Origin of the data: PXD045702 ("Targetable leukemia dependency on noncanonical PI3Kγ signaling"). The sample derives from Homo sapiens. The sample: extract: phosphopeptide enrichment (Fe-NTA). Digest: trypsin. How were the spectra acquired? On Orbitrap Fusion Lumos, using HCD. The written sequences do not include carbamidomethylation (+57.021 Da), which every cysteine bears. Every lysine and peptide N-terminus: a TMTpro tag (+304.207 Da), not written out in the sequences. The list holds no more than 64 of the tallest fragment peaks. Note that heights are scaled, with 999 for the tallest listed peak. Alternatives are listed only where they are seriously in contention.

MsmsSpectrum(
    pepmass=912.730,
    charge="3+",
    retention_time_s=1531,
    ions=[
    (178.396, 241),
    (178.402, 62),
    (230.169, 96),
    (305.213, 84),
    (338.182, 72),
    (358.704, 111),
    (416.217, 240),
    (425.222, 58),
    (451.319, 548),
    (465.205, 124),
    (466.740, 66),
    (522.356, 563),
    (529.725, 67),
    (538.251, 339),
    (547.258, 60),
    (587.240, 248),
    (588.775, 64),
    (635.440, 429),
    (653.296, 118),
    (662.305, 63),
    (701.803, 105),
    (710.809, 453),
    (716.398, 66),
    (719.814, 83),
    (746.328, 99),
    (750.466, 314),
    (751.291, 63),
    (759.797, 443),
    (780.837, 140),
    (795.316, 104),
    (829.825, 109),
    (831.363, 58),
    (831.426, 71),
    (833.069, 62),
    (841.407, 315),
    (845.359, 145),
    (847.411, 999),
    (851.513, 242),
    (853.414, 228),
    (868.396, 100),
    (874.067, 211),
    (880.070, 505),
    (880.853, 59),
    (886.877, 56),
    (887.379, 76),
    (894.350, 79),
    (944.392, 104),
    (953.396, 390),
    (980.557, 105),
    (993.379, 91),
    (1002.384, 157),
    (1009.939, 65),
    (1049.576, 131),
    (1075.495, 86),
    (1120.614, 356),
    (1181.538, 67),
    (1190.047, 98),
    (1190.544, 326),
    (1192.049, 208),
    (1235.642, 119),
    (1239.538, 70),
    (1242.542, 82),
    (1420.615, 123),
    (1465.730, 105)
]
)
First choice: GRES[+79.9663]DEDTEDAS[+79.9663]ETDLAK
Confidence in the match: 0.99
Competing matches: nothing close
Mods: phosphorylation on S4 and phosphorylation on S12
Protein match: Sin3 histone deacetylase corepressor complex component SDS3 (SUDS3, Q9H7L9)
Taxon: Homo sapiens
Order taken from the database: G1-D5, T8-D10
Peak identities: 451.32 (y1) | 522.36 (y2) | 635.44 (y3) | 750.47 (y4) | 851.51 (y5) | 980.56 (y6) | 465.21 (b5++) | 529.73 (b6++) | 587.24 (b7++) | 759.80 (b10++) | 795.32 (b11++) | 1049.58 (y7-H3PO4) | 1120.61 (y8-H3PO4) | 1235.64 (y9-H3PO4) | 1465.73 (y11-H3PO4) | 831.36 (y12-NH3++) | 953.40 (y14-NH3++) | 716.40 (b4-H3PO4) | 358.70 (b4-H3PO4++) | 831.43 (b5-H3PO4) | 416.22 (b5-H3PO4++) | 1075.50 (b7-H3PO4) | 538.25 (b7-H3PO4++) | 588.78 (b8-H3PO4++) | 653.30 (b9-H3PO4++) | 1420.62 (b10-H3PO4) | 710.81 (b10-H3PO4++) | 751.29 (b10-NH3++) | 746.33 (b11-H3PO4++) | 829.83 (b12-H3PO4++) | 894.35 (b13-H3PO4++) | 1002.38 (b15-H3PO4++) | 880.07 (prec-H3PO4+++) | 305.21 (tag ion)